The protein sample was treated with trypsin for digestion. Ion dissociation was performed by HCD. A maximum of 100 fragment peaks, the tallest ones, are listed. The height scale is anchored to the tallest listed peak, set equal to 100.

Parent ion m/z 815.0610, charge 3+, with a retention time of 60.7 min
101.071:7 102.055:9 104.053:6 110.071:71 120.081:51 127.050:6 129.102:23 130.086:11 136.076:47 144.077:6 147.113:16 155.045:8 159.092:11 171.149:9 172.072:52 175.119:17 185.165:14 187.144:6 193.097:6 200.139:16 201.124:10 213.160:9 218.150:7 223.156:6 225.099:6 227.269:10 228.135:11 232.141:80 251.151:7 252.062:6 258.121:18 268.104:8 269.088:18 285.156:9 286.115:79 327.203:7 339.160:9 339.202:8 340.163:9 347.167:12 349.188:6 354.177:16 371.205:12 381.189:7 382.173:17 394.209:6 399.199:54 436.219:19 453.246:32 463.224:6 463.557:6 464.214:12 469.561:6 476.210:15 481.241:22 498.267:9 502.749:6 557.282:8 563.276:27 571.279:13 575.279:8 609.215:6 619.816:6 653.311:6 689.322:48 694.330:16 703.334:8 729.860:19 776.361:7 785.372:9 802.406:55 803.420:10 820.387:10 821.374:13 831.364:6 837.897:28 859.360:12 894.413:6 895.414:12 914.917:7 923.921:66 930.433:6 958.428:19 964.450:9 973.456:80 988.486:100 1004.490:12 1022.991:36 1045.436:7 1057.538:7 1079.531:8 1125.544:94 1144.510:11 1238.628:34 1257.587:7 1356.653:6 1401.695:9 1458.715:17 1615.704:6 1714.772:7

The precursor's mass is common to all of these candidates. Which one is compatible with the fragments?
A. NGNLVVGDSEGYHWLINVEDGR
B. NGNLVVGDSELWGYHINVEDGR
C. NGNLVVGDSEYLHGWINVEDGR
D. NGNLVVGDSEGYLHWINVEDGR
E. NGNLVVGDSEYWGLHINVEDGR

NGNLVVGDSEGYLHWINVEDGR (D). The number of matched b and y ions is 23 for A, 20 for B, 21 for C, 25 for D and 20 for E.

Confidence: firm, 99%
Fragment ions: 175.119 (y1), 232.141 (y2), 347.167 (y3), 476.210 (y4), 575.279 (y5), 689.322 (y6), 802.406 (y7), 988.486 (y8), 1125.544 (y9), 563.276 (y9^2+), 1238.628 (y10), 619.816 (y10^2+), 1401.695 (y11), 1458.715 (y12), 729.860 (y12^2+), 837.897 (y14^2+), 895.414 (y15^2+), 923.921 (y16^2+), 973.456 (y17^2+), 1022.991 (y18^2+), 1079.531 (y19^2+), 172.072 (b2), 286.115 (b3), 399.199 (b4), 498.267 (b5), 785.372 (y7-17), 914.917 (y16-18^2+), 964.450 (y17-18^2+), 155.045 (b2-17), 268.104 (b3-18), 269.088 (b3-17), 381.189 (b4-18), 382.173 (b4-17), 481.241 (b5-17), 144.077 (a2), 258.121 (a3), 371.205 (a4), 185.165 (int(LV-28)), 200.139 (int(NL-28)), 213.160 (int(LV)), 223.156 (int(LH-28)), 228.135 (int(NL)), 251.151 (int(LH)), 285.156 (int(GNL)), 327.203 (int(NLV)), 102.055 (immonium E), 110.071 (immonium H), 136.076 (immonium Y), 159.092 (immonium W)